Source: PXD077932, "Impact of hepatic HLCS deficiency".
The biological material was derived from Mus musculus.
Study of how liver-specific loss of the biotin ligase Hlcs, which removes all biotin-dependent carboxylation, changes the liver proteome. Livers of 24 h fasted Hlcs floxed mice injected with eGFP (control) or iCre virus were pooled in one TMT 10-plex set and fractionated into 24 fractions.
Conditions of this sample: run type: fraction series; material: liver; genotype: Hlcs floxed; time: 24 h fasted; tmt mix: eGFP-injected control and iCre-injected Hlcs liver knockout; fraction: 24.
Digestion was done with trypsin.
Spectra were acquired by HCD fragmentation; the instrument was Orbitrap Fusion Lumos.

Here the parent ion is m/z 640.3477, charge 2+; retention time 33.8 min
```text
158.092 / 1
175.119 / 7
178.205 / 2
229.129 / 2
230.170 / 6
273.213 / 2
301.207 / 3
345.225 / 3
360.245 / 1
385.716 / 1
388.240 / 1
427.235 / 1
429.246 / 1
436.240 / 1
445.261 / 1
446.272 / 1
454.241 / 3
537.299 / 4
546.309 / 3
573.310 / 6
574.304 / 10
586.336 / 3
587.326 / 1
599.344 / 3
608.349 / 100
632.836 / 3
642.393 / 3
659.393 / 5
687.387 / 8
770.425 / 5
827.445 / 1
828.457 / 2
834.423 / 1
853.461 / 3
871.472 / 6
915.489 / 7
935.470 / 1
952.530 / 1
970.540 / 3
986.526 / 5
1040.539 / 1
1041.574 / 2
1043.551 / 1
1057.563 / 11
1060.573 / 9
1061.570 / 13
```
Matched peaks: 175.119: y1, 345.225: y3, 446.272: y4, 301.207: b1, 388.240: b2, 445.261: b3, 574.304: b4, 687.387: b5, 834.423: b6, 935.470: b7, 158.092: y1-NH3, 229.129: y2-NH3, 429.246: y4-NH3, 642.393: y6-CH4SO, 828.457: y8-CH4SO, 915.489: y9-CH4SO, 770.425: b6-CH4SO, 871.472: b7-CH4SO, 970.540: b8-CH4SO, 1041.574: b9-CH4SO, 273.213: a1, 360.245: a2, 546.309: a4, 659.393: a5, 608.349: p-CH4SO(2+), 230.170: whole tag
Match: [+229.1629]-ASGELM[+15.9949]TVAR [confident, 99%]
Mods: a TMT 6/10/11-plex tag on the N-terminus and oxidation on M6 | Molecular formula: C50[13C]4H95N14[15N]O18S | Error: +0.3 ppm | Bonds covered: 8 of 9 | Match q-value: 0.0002 | Protein match: Glutamate--cysteine ligase catalytic subunit (Gclc, P97494) | Protein positions: 566-575 | Species: Mus musculus | Observed mass: 1278.681 Da